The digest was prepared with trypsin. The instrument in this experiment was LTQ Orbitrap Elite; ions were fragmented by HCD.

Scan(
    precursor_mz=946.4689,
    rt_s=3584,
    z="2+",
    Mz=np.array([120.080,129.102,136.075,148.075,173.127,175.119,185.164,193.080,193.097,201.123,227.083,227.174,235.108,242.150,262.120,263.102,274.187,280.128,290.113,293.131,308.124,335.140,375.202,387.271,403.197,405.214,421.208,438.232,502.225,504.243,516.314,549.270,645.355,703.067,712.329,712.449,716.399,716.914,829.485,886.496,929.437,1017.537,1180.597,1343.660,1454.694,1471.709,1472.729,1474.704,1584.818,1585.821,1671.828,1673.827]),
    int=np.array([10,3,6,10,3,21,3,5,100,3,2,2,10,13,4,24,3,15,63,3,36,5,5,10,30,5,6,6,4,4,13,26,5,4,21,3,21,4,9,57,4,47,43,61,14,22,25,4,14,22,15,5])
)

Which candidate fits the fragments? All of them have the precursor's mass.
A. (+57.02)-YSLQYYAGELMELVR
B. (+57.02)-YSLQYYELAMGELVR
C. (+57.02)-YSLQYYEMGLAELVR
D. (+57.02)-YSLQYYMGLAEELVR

D.

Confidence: 90%
Interpreted peaks: a1 (193.097) | b2-H2O (290.113) | y11 (1343.660) | y8 (886.496) | y9 (1017.537) | y10 (1180.597) | b2 (308.124) | b3-H2O (403.197) | b4 (549.270) | y13 M+1 (1585.821) | y12 (1471.709) | y6 (716.399) | b5 (712.329) | y1 (175.119) | a2 (280.128) | y14 (1671.828) | y13 (1584.818) | y12-NH3 (1454.694) | internal LQ (242.150) | y4 (516.314) | y3 (387.271) | y7 (829.485) | imm Y (136.075) | b3 (421.208) | internal LQY (405.214) | y5 (645.355) | internal SL (201.123) | y2 (274.187) | internal SL-CO (173.127)